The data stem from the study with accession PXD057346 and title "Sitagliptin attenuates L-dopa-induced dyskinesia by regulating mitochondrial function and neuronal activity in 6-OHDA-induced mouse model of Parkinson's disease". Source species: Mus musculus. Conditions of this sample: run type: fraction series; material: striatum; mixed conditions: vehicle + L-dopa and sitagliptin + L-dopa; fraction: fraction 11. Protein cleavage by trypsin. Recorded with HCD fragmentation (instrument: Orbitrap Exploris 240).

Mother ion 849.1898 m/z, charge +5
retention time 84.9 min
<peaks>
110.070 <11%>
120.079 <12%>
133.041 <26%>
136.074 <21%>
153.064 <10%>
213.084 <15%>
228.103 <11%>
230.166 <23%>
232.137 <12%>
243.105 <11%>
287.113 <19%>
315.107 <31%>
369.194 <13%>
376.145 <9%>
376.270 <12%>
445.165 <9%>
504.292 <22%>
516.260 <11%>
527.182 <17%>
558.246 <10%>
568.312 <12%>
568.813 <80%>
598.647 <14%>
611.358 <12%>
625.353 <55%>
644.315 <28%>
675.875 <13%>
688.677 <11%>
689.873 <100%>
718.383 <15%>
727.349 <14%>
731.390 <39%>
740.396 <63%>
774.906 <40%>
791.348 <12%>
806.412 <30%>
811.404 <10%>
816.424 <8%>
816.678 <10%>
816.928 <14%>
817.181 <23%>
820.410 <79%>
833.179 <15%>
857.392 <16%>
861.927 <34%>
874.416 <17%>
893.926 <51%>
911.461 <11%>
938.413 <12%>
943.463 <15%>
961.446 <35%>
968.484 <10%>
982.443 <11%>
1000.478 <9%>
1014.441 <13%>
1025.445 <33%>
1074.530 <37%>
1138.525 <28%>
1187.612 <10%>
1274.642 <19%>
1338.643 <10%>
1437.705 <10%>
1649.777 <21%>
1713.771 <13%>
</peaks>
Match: [TMT6plex]-GFSK[TMT6plex]EELETC[Carbamidomethyl]M[Oxidation]VNQSPGC[Carbamidomethyl]PDYSILSFM[Oxidation]GAFHGR, confident, 99%
Modified residues: a TMT 6/10/11-plex tag on the N-terminus, a TMT 6/10/11-plex tag on K4, carbamidomethylation on C10, oxidation on M11, carbamidomethylation on C18 and oxidation on M27 | Theoretical neutral mass: 4240.9732 Da | Precursor error: -14.3 ppm | Bond coverage: 20 of 32 | Protein: 4-aminobutyrate aminotransferase, mitochondrial (Abat, P61922)
Peak identities: 689.873 -> b_8^2, 568.813 -> b_6^2, 820.410 -> b_10^2, 740.396 -> b_9^2, 625.353 -> b_7^2, 893.926 -> b_11^2, 731.390 -> b_9-H2O^2, 1074.530 -> y_10-CH4SO, 961.446 -> y_9-CH4SO, 1025.445 -> y_9, 315.107 -> int. PGC[Carbamidomethyl], 644.315 -> y_6, 1138.525 -> y_10, 133.041 -> C(cam) immonium, 230.166 -> cleaved tag, 504.292 -> b_5^2, 136.074 -> Y immonium, 1649.777 -> y_15-CH4SO, 1274.642 -> y_12-CH4SO, 527.182 -> int. PGC[Carbamidomethyl]PD, 874.416 -> y_8-CH4SO, 857.392 -> y_15^2, 213.084 -> int. PD, 943.463 -> b_12^2, 727.349 -> y_7-CH4SO, 1713.771 -> y_15, 1014.441 -> y_18^2, 369.194 -> y_3, 232.137 -> y_2, 791.348 -> y_7, 938.413 -> y_8, 120.079 -> F immonium, 243.105 -> int. NQ, 982.443 -> y_18-CH4SO^2, 110.070 -> H immonium, 516.260 -> y_4, 1437.705 -> y_13-CH4SO, 1187.612 -> y_11-CH4SO, 1338.643 -> y_12, 811.404 -> b_10-H2O^2, 1000.478 -> b_13^2, 376.145 -> int. PDY